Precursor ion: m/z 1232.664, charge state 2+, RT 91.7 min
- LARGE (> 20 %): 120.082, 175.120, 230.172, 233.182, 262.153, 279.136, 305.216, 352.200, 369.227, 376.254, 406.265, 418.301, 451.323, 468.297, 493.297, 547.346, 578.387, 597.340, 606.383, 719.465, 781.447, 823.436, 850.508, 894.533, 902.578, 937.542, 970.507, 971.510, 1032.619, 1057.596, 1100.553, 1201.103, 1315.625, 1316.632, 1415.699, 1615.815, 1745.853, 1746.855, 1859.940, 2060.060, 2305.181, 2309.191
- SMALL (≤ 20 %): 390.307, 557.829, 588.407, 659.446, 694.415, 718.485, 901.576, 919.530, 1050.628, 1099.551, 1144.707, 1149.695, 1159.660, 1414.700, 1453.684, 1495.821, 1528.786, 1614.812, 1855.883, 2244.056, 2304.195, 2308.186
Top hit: (tmtpro)-TSLIMSLVSEEFPEEVPPR
Posterior probability: 99%
Share of listed intensity explained: 52% | Bonds covered: 15 of 18 | Protein: Mitochondrial Rho GTPase 1 (Rhot1, Q8BG51) | Position in protein: 31-49 | Precursor neutral mass: 2463.313 Da | Order taken from the database: S9-E10, P13-E14
Annotated peaks:
120.082 immonium F
175.120 y1
305.216 tag ion
352.200 y3-NH3
369.227 y3
406.265 b1
468.297 y4
493.297 b2
578.387 a3
597.340 y5
606.383 b3
719.465 b4
823.436 y7
850.508 b5
919.530 b6-H2O
937.542 b6
970.507 y8
971.510 y8 isotope
1032.619 b7-H2O
1050.628 b7
1099.551 y9
1100.553 y9 isotope
1149.695 b8
1315.625 y11
1316.632 y11 isotope
1414.700 y12
1415.699 y12 isotope
1614.812 y14
1615.815 y14 isotope
1745.853 y15

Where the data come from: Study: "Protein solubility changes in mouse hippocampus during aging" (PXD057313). The sample was prepared from Mus musculus. Protease used: trypsin. Instrument used: Orbitrap Exploris 480. Fragmentation used: HCD.